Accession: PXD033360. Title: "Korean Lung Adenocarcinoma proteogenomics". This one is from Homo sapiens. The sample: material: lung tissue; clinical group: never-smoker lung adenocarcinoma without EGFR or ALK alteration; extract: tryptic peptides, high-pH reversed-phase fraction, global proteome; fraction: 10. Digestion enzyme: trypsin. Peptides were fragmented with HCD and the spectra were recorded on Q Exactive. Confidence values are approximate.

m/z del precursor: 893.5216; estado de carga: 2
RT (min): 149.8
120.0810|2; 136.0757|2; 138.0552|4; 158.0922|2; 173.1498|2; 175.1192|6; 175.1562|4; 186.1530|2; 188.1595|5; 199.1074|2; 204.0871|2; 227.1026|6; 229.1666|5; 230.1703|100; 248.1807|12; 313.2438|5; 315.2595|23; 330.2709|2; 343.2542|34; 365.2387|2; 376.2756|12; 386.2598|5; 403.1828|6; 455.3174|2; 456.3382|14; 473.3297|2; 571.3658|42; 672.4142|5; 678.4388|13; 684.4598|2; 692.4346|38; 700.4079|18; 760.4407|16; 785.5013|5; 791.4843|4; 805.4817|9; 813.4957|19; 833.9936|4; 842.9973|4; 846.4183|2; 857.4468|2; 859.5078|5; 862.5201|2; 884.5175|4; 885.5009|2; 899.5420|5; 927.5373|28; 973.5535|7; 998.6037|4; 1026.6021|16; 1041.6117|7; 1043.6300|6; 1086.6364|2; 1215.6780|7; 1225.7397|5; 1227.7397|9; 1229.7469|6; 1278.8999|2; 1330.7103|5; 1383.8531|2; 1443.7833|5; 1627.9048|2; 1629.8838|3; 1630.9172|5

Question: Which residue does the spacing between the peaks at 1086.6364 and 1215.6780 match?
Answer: Spacing 129.0416 -> glutamate (E), residue mass 129.0426.

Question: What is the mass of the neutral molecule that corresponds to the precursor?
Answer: Mass (neutral) 1785.029 Da, computed as (m/z − 1.00728) × 2.

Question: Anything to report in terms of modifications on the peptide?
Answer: Yes, the following: a TMT 6/10/11-plex tag on the N-terminus and a TMT 6/10/11-plex tag on K8.

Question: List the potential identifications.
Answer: [+229.1629]-IIDELNVK[+229.1629]PEGT (99%)

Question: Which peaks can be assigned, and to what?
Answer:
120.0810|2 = unassigned; 136.0757|2 = unassigned; 138.0552|4 = unassigned; 158.0922|2 = unassigned; 173.1498|2 = unassigned; 175.1192|6 = unassigned; 175.1562|4 = unassigned; 186.1530|2 = unassigned; 188.1595|5 = unassigned; 199.1074|2 = internal-PE-CO; 204.0871|2 = unassigned; 227.1026|6 = internal-PE; 229.1666|5 = unassigned; 230.1703|100 = cleaved tag; 248.1807|12 = unassigned; 313.2438|5 = unassigned; 315.2595|23 = a1; 330.2709|2 = unassigned; 343.2542|34 = b1; 365.2387|2 = unassigned; 376.2756|12 = unassigned; 386.2598|5 = unassigned; 403.1828|6 = y4; 455.3174|2 = internal-K[+229.1629]P; 456.3382|14 = b2; 473.3297|2 = unassigned; 571.3658|42 = b3; 672.4142|5 = a4; 678.4388|13 = unassigned; 684.4598|2 = internal-LNVK[+229.1629]; 692.4346|38 = b8++; 700.4079|18 = b4; 760.4407|16 = y5; 785.5013|5 = a5; 791.4843|4 = unassigned; 805.4817|9 = b10++; 813.4957|19 = b5; 833.9936|4 = b11++; 842.9973|4 = unassigned; 846.4183|2 = unassigned; 857.4468|2 = unassigned; 859.5078|5 = y6; 862.5201|2 = unassigned; 884.5175|4 = p-H2O++; 885.5009|2 = unassigned; 899.5420|5 = a6; 927.5373|28 = b6; 973.5535|7 = y7; 998.6037|4 = a7; 1026.6021|16 = b7; 1041.6117|7 = unassigned; 1043.6300|6 = unassigned; 1086.6364|2 = y8; 1215.6780|7 = y9; 1225.7397|5 = unassigned; 1227.7397|9 = unassigned; 1229.7469|6 = unassigned; 1278.8999|2 = unassigned; 1330.7103|5 = y10; 1383.8531|2 = b8; 1443.7833|5 = y11; 1627.9048|2 = unassigned; 1629.8838|3 = unassigned; 1630.9172|5 = unassigned

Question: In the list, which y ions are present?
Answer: y4, y5, y6, y7, y8, y9, y10 and y11.

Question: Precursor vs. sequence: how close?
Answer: Error -0.2 ppm vs. calculated m/z 893.5218.